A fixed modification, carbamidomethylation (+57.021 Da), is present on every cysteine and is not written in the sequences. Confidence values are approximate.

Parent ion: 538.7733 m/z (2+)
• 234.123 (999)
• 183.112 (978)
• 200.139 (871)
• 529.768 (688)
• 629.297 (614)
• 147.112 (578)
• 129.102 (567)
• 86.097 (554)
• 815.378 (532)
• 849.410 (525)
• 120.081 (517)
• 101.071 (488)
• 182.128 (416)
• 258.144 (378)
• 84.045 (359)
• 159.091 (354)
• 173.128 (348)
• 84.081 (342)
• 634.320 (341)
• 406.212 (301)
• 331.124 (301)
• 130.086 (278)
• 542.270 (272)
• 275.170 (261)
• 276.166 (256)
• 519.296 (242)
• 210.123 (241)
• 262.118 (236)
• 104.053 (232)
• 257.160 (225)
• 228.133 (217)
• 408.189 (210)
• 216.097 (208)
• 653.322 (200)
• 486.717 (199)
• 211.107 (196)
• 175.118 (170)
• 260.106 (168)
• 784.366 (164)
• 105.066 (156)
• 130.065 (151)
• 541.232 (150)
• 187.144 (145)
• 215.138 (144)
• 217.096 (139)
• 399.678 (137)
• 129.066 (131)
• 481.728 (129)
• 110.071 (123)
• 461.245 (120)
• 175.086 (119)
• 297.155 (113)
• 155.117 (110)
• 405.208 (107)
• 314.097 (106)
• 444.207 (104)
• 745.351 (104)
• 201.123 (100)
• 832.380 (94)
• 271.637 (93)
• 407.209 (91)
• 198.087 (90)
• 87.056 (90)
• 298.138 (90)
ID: QVSQDLMQK
Confidence: 0.99
Mass error: -1.1 ppm; Observed mass: 1075.532 Da; Order not shown by the fragments: Q1-V2, S3-Q4
Annotation: 200.14 a2 | 529.77 p-H2O^2 | 147.11 y1 | 129.10 y1-H2O | 86.10 immonium L/I | 849.41 y7 | 101.07 a1 | 258.14 y2-NH3 | 84.05 immonium Q-NH3 | 84.08 immonium K-NH3 | 634.32 y5 | 406.21 y3 | 331.12 int SQD | 130.09 y1-NH3 | 275.17 y2 | 519.30 y4 | 210.12 b2-H2O | 104.05 immonium M | 257.16 y2-H2O | 228.13 b2 | 216.10 int SQ | 653.32 b6-H2O | 211.11 b2-NH3 | 260.11 int MQ | 784.37 b7-H2O | 297.16 b3-H2O | 444.21 int SQDL | 745.35 y6-NH3 | 832.38 y7-NH3 | 198.09 int SQ-H2O | 298.14 b3-NH3

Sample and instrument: The sample was taken from Homo sapiens. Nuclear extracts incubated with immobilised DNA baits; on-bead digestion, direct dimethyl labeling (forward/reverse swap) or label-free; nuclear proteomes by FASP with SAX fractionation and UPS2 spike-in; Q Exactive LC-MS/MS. Sample details: strain: K562; treatment: none (nuclear proteome); extract: nuclear extract, FASP digest; method: label-free, SAX fractionation; fraction: SAX pH 11. Peptides were produced with trypsin as the protease. Fragmentation type: HCD.